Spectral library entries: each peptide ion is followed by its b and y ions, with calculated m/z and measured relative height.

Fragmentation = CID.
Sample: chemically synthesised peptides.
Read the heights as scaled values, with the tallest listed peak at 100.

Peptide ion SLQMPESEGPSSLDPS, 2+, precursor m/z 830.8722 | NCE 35
318.1296 6 y(3)
329.1819 13 b(3)
431.2137 1 y(4)
460.2224 31 b(4)
518.2457 4 y(5)
557.2752 3 b(5)
686.3178 18 b(6)
702.3304 13 y(7)
759.3519 44 y(8)
773.3498 10 b(7)
888.3945 8 y(9)
902.3924 37 b(8)
959.4139 10 b(9)
975.4266 22 y(10)
1104.4691 2 y(11)
1143.4987 9 b(11)
1201.5219 100 y(12)
1230.5306 3 b(12)
1332.5624 9 y(13)
1343.6147 18 b(13)
1458.6417 44 b(14)
1460.6210 2 y(14)

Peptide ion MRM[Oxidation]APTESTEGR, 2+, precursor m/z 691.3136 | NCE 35
232.1404 67 y(2)
549.2627 100 y(5)
833.3644 67 b(7)
876.4058 67 y(8)
947.4429 33 y(9)
1094.4783 33 y(10)
1150.4867 67 b(10)

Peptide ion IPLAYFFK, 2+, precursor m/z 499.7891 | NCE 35
211.1441 5 b(2)
324.2282 1 b(3)
395.2653 3 b(4)
443.2471 100 y(7)^2+
604.3130 4 y(4)
675.3501 7 y(5)
788.4341 15 y(6)
885.4869 11 y(7)

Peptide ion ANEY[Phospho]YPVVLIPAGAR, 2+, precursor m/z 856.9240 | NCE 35
374.2146 1 y(4)
471.2674 100 y(5)
558.1595 6 b(4)
584.3515 39 y(6)
697.4355 34 y(7)
699.8627 4 y(12)^2+
721.2229 24 b(5)
764.3840 2 y(13)^2+
796.5040 22 y(8)
818.2756 2 b(6)
821.4055 1 y(14)^2+
895.5724 2 y(9)
917.3441 14 b(7)
992.6251 57 y(10)
1016.4125 25 b(8)
1129.4966 33 b(9)
1155.6885 12 y(11)
1242.5806 85 b(10)
1398.7181 3 y(12)
1410.6705 1 b(12)
1538.7291 1 b(14)

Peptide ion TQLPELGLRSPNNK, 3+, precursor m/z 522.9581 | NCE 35
230.1135 24 b(2)
343.1976 12 b(3)
443.2487 1 y(8)^2+
499.7907 5 y(9)^2+
504.7955 4 b(9)^2+
569.2930 1 b(5)
612.8384 79 y(11)^2+
669.3804 100 y(12)^2+
733.4097 1 y(13)^2+

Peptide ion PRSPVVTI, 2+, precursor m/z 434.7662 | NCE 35
132.1019 6 y(1)
233.1496 65 y(2)
254.1611 3 b(2)
318.6950 6 b(6)^2+
332.2180 7 y(3)
341.1932 1 b(3)
369.2189 78 b(7)^2+
528.3392 1 y(5)
537.3143 21 b(5)
615.3712 2 y(6)
636.3828 100 b(6)
737.4304 29 b(7)

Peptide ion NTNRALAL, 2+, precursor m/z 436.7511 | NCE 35
132.1019 16 y(1)
203.1390 52 y(2)
216.0979 8 b(2)
316.2231 4 y(3)
330.1408 1 b(3)
335.6852 13 b(6)^2+
371.2037 90 b(7)^2+
379.7296 5 y(7)^2+
387.2602 6 y(4)
486.2419 8 b(4)
543.3613 3 y(5)
557.2791 14 b(5)
657.4042 17 y(6)
670.3631 100 b(6)
741.4002 69 b(7)
758.4519 1 y(7)

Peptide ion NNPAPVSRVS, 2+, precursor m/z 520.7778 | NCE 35
229.0931 27 b(2)
322.6899 6 y(6)^2+
326.1459 5 b(3)
361.2194 2 y(3)
397.1830 28 b(4)
406.7349 65 y(8)^2+
418.7223 3 b(8)^2+
448.2514 6 y(4)
463.7563 7 y(9)^2+
468.2565 37 b(9)^2+
494.2358 1 b(5)
547.3198 2 y(5)
593.3042 2 b(6)
644.3726 94 y(6)
715.4097 7 y(7)
812.4625 100 y(8)
836.4373 1 b(8)

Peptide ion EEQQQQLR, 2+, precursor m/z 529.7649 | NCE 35
175.1190 61 y(1)
259.0925 4 b(2)
272.6637 9 y(4)^2+
288.2030 97 y(2)
336.6930 6 y(5)^2+
387.1510 9 b(3)
400.7223 48 y(6)^2+
416.2616 100 y(3)
465.2436 9 y(7)^2+
515.2096 13 b(4)
544.3202 97 y(4)
643.2682 9 b(5)
672.3787 54 y(5)
771.3268 12 b(6)
800.4373 16 y(6)
884.4108 19 b(7)

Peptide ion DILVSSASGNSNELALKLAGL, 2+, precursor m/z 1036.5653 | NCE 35
342.2024 6 b(3)
373.2445 5 y(4)
441.2708 10 b(4)
501.3395 39 y(5)
528.3028 6 b(5)
614.4236 21 y(6)
615.3348 8 b(6)
650.3670 2 y(13)^2+
685.4607 25 y(7)
686.3719 13 b(7)
729.4016 3 y(15)^2+
772.9175 2 y(16)^2+
773.4039 10 b(8)
798.5447 14 y(8)
816.4336 6 y(17)^2+
830.4254 3 b(9)
850.4467 9 b(17)^2+
865.9678 19 y(18)^2+
906.9887 29 b(18)^2+
922.5098 22 y(19)^2+
927.5873 9 y(9)
942.5073 100 b(19)^2+
944.4683 10 b(10)
971.0180 39 b(20)^2+
979.0519 17 y(20)^2+
1041.6302 2 y(10)
1128.6624 14 y(11)
1145.5433 2 b(12)
1242.7052 9 y(12)
1274.5859 11 b(13)
1299.7267 20 y(13)
1386.7587 25 y(14)
1387.6699 25 b(14)
1457.7958 10 y(15)
1458.7070 18 b(15)
1544.8279 13 y(16)
1571.7911 40 b(16)
1631.8599 16 y(17)
1699.8861 13 b(17)
1730.9283 3 y(18)
1812.9702 2 b(18)

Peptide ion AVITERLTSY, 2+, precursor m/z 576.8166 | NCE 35
171.1128 5 b(2)
182.0812 15 y(1)
269.1132 62 y(2)
284.1969 11 b(3)
370.1609 14 y(3)
385.2445 7 b(4)
442.7636 5 b(8)^2+
483.2449 15 y(4)
486.2797 16 b(9)^2+
491.7638 63 y(8)^2+
514.2871 4 b(5)
541.2980 1 y(9)^2+
639.3461 13 y(5)
670.3882 10 b(6)
768.3887 18 y(6)
783.4723 33 b(7)
869.4363 49 y(7)
884.5200 100 b(8)
971.5520 36 b(9)
982.5204 41 y(8)

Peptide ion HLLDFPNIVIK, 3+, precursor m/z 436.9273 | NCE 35
147.1128 8 y(1)
236.6783 2 y(4)^2+
240.1343 2 b(4)^2+
251.1503 1 b(2)
260.1969 8 y(2)
313.6685 9 b(5)^2+
342.2262 100 y(6)^2+
359.2653 31 y(3)
362.1949 11 b(6)^2+
364.2343 3 b(3)
415.7604 13 y(7)^2+
419.2163 60 b(7)^2+
472.3493 6 y(4)
473.2738 6 y(8)^2+
475.7584 15 b(8)^2+
479.2613 57 b(4)
525.2925 23 b(9)^2+
529.8159 3 y(9)^2+
581.8346 16 b(10)^2+
586.3923 17 y(5)
626.3297 59 b(5)
683.4450 46 y(6)
837.4254 3 b(7)
1049.5779 3 b(9)

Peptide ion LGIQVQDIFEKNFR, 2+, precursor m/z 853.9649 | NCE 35
284.1969 4 b(3)
322.1874 8 y(2)
412.2554 11 b(4)
436.2303 27 y(3)
477.2638 2 y(7)^2+
511.3239 12 b(5)
534.7773 1 y(8)^2+
564.3253 53 y(4)
598.8066 2 y(9)^2+
639.3824 8 b(6)
648.3408 13 y(10)^2+
693.3679 33 y(5)
712.3701 35 y(11)^2+
754.4094 24 b(7)
768.9121 18 y(12)^2+
797.4229 29 y(13)^2+
840.4363 66 y(6)
867.4935 7 b(8)
953.5203 71 y(7)
1014.5618 5 b(9)
1068.5472 72 y(8)
1143.6045 10 b(10)
1196.6058 100 y(9)
1271.6995 6 b(11)
1295.6743 53 y(10)
1385.7423 4 b(12)
1423.7328 7 y(11)
1532.8108 4 b(13)

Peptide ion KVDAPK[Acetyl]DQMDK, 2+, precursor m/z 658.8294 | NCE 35
228.1707 7 b(2)
262.1397 6 y(2)
343.1976 30 b(3)
393.1802 5 y(3)
398.7136 1 b(7)^2+
414.2347 30 b(4)
452.2157 10 y(7)^2+
487.7342 3 y(8)^2+
511.2875 4 b(5)
521.2388 44 y(4)
528.2631 2 b(9)^2+
545.2477 2 y(9)^2+
585.7766 2 b(10)^2+
594.7819 7 y(10)^2+
636.2657 16 y(5)
681.3930 9 b(6)
796.4199 66 b(7)
806.3713 3 y(6)
903.4241 100 y(7)
924.4785 5 b(8)
974.4612 79 y(8)
1055.5190 11 b(9)
1089.4882 74 y(9)
1170.5459 30 b(10)
1188.5565 46 y(10)